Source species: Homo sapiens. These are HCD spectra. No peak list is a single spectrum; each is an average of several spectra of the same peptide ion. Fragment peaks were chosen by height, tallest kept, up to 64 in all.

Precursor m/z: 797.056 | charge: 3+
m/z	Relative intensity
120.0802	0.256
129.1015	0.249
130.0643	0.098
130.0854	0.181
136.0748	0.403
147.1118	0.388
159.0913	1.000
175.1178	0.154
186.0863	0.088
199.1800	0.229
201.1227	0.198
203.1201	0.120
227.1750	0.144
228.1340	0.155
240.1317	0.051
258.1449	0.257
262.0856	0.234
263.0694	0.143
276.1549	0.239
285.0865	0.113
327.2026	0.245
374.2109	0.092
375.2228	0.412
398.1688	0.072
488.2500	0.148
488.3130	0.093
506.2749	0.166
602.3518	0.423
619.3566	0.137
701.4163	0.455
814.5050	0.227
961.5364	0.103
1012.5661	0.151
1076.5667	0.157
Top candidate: LLM[Oxidation]NPANDGGQWDM[Oxidation]LVNIVEK [firm, 99%]
Mods: oxidation on M3 and oxidation on M14; Formula: C103H165N27O34S2; Theoretical neutral mass: 2388.1454 Da; Bond coverage: 12 of 20; Protein: Bleomycin hydrolase (BLMH, Q13867); Protein positions: 136-156; Residues the ladder does not order: P5-W12
Ion assignments: 147.11 -> y1+; 276.15 -> y2+; 375.22 -> y3+; 488.31 -> y4+; 602.35 -> y5+; 701.42 -> y6+; 814.51 -> y7+; 961.54 -> y8+; 1076.57 -> y9+; 227.18 -> b2+; 374.21 -> b3+; 488.25 -> b4+; 129.10 -> y1-H2O+; 130.09 -> y1-NH3+; 258.14 -> y2-H2O+; 1012.57 -> y9-CH4SO+; 199.18 -> a2+; 186.09 -> int. AN; 228.13 -> int. NI; 262.09 -> int. M[Oxidation]N; 263.07 -> int. DM[Oxidation]; 327.20 -> int. LVN; 398.17 -> int. PAND; 159.09 -> W immonium